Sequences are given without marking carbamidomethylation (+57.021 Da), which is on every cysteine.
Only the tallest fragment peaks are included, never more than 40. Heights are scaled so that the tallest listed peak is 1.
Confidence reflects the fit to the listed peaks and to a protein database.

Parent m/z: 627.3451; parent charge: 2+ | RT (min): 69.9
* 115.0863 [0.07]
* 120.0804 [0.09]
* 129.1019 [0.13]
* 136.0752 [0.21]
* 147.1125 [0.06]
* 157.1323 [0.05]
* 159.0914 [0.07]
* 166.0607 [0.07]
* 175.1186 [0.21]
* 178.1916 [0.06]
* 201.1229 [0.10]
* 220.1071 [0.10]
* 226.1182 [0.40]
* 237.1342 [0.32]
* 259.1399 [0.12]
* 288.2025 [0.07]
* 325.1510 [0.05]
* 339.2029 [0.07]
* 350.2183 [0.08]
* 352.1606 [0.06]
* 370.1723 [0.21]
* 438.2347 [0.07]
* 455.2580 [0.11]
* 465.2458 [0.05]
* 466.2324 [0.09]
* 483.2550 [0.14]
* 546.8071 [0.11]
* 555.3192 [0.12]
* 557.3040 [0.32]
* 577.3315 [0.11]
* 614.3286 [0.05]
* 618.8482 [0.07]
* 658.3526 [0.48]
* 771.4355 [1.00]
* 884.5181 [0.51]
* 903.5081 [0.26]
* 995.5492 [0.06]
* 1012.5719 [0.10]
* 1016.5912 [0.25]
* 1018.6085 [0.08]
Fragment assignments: 175.1186 is y(1) +R | 557.3040 is y(5) | 658.3526 is y(6) +T | 771.4355 is y(7) +L | 884.5181 is y(8) +I | 1012.5719 is y(9) +Q | 555.3192 is y(10)^2 +P | 370.1723 is b(4) | 483.2550 is b(5) +I | 995.5492 is y(9)-NH3 | 546.8071 is y(10)-NH3^2 | 352.1606 is b(4)-H2O | 465.2458 is b(5)-H2O | 466.2324 is b(5)-NH3 | 455.2580 is a(5) | 226.1182 is internal PQ | 339.2029 is internal PQI
Call: SGPQILTPLGDR - almost certain
Modified residues: none
Formula: C54H92N16O18
Theoretical neutral mass: 1252.6776 Da
Precursor error: -1.5 ppm
Matched intensity: 61%

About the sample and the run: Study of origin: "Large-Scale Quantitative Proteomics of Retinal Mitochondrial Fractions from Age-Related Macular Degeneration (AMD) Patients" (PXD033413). Origin (species): Homo sapiens. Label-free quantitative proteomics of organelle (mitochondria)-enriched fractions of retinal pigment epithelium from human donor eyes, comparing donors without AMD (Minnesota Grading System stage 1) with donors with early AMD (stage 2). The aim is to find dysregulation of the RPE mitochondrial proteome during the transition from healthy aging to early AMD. Experimental condition: material: retinal pigment epithelium, organelle-enriched fraction; clinical group: no AMD (Minnesota Grading System stage 1). The digest was prepared with trypsin. MS used: Orbitrap Fusion Lumos.